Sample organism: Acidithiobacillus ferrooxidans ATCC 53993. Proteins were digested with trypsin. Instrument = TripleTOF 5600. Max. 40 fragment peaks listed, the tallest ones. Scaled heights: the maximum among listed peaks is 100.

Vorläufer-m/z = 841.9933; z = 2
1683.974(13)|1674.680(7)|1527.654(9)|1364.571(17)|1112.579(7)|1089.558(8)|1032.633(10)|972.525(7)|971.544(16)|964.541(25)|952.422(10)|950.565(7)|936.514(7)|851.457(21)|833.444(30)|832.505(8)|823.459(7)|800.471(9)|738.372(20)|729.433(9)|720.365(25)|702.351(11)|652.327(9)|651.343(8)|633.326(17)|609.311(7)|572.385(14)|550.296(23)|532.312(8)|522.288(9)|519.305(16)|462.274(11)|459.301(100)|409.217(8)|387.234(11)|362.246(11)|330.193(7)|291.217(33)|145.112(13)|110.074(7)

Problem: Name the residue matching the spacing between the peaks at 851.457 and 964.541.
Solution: The step is 113.084; leucine or isoleucine (L/I) has residue mass 113.084 and matches it.

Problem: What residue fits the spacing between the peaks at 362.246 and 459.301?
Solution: The gap equals 97.055 and corresponds to proline (P), which has a residue mass of 97.053.

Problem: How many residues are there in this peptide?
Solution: Residues: 12.

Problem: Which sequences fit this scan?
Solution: [+144.1021]-LEYTSLLFIPAK[+144.1021]
Chance of being right: 99%

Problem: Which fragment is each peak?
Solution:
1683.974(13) [?]|1674.680(7) [?]|1527.654(9) [?]|1364.571(17) [?]|1112.579(7) [?]|1089.558(8) [?]|1032.633(10) [?]|972.525(7) [?]|971.544(16) [?]|964.541(25) [b7]|952.422(10) [?]|950.565(7) [?]|936.514(7) [?]|851.457(21) [b6]|833.444(30) [b6-H2O]|832.505(8) [?]|823.459(7) [a6]|800.471(9) [?]|738.372(20) [b5]|729.433(9) [?]|720.365(25) [b5-H2O]|702.351(11) [?]|652.327(9) [?]|651.343(8) [b4]|633.326(17) [b4-H2O]|609.311(7) [?]|572.385(14) [y4]|550.296(23) [b3]|532.312(8) [?]|522.288(9) [?]|519.305(16) [?]|462.274(11) [?]|459.301(100) [y3]|409.217(8) [?]|387.234(11) [b2]|362.246(11) [y2]|330.193(7) [?]|291.217(33) [?]|145.112(13) [?]|110.074(7) [?]